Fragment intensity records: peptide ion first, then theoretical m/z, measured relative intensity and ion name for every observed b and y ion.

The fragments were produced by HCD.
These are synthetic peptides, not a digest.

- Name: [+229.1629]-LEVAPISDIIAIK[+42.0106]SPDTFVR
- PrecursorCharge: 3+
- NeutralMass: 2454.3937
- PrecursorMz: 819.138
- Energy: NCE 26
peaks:
175.119 / 120 y1+
552.806 / 170 y9++
642.402 / 390 b4+
734.383 / 440 y6+
821.415 / 999 y7+
852.539 / 100 b6+
991.521 / 599 y8+
1054.598 / 340 b8+
1104.605 / 410 y9+
1167.682 / 150 b9+
1175.642 / 390 y10+
1280.766 / 120 b10+
1351.803 / 150 b11+
1464.887 / 130 b12+
$$$$

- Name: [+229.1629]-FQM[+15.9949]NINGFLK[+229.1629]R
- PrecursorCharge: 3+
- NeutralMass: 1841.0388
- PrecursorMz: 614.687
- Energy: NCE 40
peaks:
175.119 / 999 y1+
266.692 / 43 y2++
323.234 / 65 y3++
377.239 / 640 b1+
396.768 / 65 y4++
425.279 / 152 y5++
482.301 / 98 y6++
505.297 / 739 b2+
532.377 / 98 y2+
538.843 / 119 y7++
595.864 / 239 y8++
645.461 / 98 y3+
652.333 / 119 b3+
766.376 / 163 b4+
792.529 / 76 y4+
849.551 / 206 y5+
963.594 / 380 y6+
1076.678 / 119 y7+
1190.721 / 152 y8+
1465.815 / 228 y10+
$$$$

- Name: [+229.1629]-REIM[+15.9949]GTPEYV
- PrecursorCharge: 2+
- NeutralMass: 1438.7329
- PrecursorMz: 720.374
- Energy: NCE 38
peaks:
118.086 / 139 y1+
281.150 / 976 y2+
386.271 / 163 b1+
410.192 / 23 y3+
416.731 / 93 b5++
467.255 / 349 b6++
507.245 / 488 y4+
515.314 / 139 b2+
515.781 / 46 b7++
580.303 / 999 b8++
628.398 / 93 b3+
661.834 / 163 b9++
775.433 / 23 b4+
832.455 / 46 b5+
933.503 / 232 b6+
1159.598 / 209 b8+
$$$$

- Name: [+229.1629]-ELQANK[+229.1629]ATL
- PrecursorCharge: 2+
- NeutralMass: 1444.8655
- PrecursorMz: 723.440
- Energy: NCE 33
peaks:
233.150 / 20 y2+
359.213 / 939 b1+
472.297 / 440 b2+
571.850 / 659 b6++
600.355 / 390 b3+
607.369 / 999 b7++
657.893 / 909 b8++
661.445 / 130 y4+
671.393 / 220 b4+
775.488 / 180 y5+
785.435 / 110 b5+
846.525 / 230 y6+
974.583 / 180 y7+
1087.667 / 220 y8+
$$$$

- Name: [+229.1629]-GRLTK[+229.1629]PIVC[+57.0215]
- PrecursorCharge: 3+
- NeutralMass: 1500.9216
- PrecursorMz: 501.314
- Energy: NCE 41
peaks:
179.048 / 999 y1+
222.150 / 203 b2++
278.117 / 339 y2+
287.192 / 51 b1+
443.293 / 68 b2+
488.254 / 152 y4+
507.845 / 119 b5++
556.377 / 169 b3+
612.913 / 237 b7++
657.424 / 322 b4+
845.512 / 68 y5+
$$$$

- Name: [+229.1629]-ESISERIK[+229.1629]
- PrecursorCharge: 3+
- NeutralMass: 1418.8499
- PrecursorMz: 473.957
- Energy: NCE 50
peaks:
323.234 / 40 y3++
359.213 / 659 b1+
376.276 / 719 y1+
387.755 / 10 y4++
431.271 / 20 y5++
446.245 / 999 b2+
466.256 / 20 b6++
487.813 / 10 y6++
489.360 / 280 y2+
531.329 / 280 y7++
559.329 / 280 b3+
646.361 / 210 b4+
775.404 / 120 b5+
1061.652 / 10 y7+
$$$$

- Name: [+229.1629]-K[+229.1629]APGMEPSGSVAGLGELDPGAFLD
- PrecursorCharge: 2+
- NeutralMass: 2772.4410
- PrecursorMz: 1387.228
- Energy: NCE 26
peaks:
587.428 / 60 b1+
619.309 / 739 y6+
658.465 / 110 b2+
734.336 / 100 y7+
785.937 / 30 b12++
814.448 / 30 b13++
847.420 / 40 y8+
870.990 / 70 b14++
899.500 / 20 b15++
943.580 / 50 b5+
964.022 / 110 b16++
1020.564 / 130 b17++
1033.484 / 60 y10+
1072.623 / 150 b6+
1078.077 / 999 b18++
1126.604 / 30 b19++
1155.114 / 60 b20++
1190.633 / 260 b21++
1203.589 / 40 y12+
1256.707 / 20 b8+
1264.167 / 200 b22++
1274.626 / 40 y13+
1320.709 / 210 b23++
1400.761 / 20 b10+
1499.829 / 50 b11+
1570.866 / 50 b12+
1740.972 / 20 b14+
$$$$

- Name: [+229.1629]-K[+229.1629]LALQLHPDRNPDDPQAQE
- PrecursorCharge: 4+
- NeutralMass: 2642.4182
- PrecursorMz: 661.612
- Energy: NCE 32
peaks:
148.060 / 100 y1+
276.119 / 80 y2+
294.218 / 20 b1++
347.156 / 40 y3+
350.760 / 20 b2++
386.278 / 70 b3++
421.616 / 60 b7+++
442.820 / 60 b4++
492.310 / 10 b9+++
506.850 / 340 b5++
544.343 / 30 b10+++
563.392 / 410 b6++
572.267 / 50 y5+
582.358 / 50 b11+++
587.428 / 10 b1+
631.921 / 230 b7++
653.051 / 140 b13+++
691.393 / 999 b14+++
723.744 / 120 b15+++
737.961 / 30 b9++
766.430 / 250 b16+++
771.549 / 10 b3+
790.109 / 90 b17+++
873.033 / 10 b11++
884.633 / 10 b4+
979.073 / 20 b13++
1012.692 / 20 b5+
1125.776 / 40 b6+
$$$$

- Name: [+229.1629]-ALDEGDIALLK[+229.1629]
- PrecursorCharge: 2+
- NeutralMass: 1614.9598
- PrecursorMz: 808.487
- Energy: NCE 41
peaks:
301.207 / 579 b1+
376.276 / 500 y1+
414.291 / 210 b2+
489.360 / 280 y2+
529.318 / 649 b3+
602.444 / 170 y3+
658.361 / 150 b4+
673.481 / 160 y4+
715.382 / 70 b5+
786.565 / 100 y5+
830.409 / 999 b6+
901.592 / 20 y6+
943.493 / 230 b7+
958.613 / 40 y7+
1014.531 / 260 b8+
1087.656 / 30 y8+
1127.615 / 80 b9+
1202.683 / 20 y9+
1240.699 / 10 b10+
$$$$

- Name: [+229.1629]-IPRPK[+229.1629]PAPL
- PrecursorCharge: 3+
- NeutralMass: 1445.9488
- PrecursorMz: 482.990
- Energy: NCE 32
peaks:
229.155 / 999 y2+
343.254 / 333 b1+
552.858 / 666 y8++
$$$$

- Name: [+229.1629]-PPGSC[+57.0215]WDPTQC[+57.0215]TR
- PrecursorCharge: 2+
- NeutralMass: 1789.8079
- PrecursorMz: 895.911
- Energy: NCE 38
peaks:
175.119 / 70 y1+
276.167 / 20 y2+
327.223 / 20 b1+
436.197 / 20 y3+
481.297 / 20 b3+
564.256 / 20 y4+
568.329 / 40 b4+
728.360 / 50 b5+
762.356 / 999 y6+
877.383 / 10 y7+
914.439 / 20 b6+
1029.466 / 300 b7+
1464.599 / 40 y12+
$$$$

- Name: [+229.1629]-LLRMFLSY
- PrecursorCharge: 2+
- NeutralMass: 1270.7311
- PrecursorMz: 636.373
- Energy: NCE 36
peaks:
182.081 / 999 y1+
269.113 / 938 y2+
343.254 / 469 b1+
372.244 / 163 b4++
445.778 / 652 b5++
456.338 / 469 b2+
502.320 / 591 b6++
545.836 / 754 b7++
612.439 / 184 b3+
890.548 / 326 b5+
929.491 / 510 y7+
$$$$

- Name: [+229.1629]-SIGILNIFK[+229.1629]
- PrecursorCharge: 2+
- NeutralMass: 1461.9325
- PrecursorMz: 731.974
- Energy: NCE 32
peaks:
317.202 / 839 b1+
376.276 / 869 y1+
430.286 / 739 b2+
432.281 / 10 y5++
487.308 / 599 b3+
523.344 / 999 y2+
600.392 / 989 b4+
636.428 / 360 y3+
713.476 / 659 b5+
750.471 / 749 y4+
827.519 / 579 b6+
863.555 / 739 y5+
940.603 / 460 b7+
976.639 / 130 y6+
1033.661 / 559 y7+
1087.671 / 220 b8+
1146.745 / 220 y8+
$$$$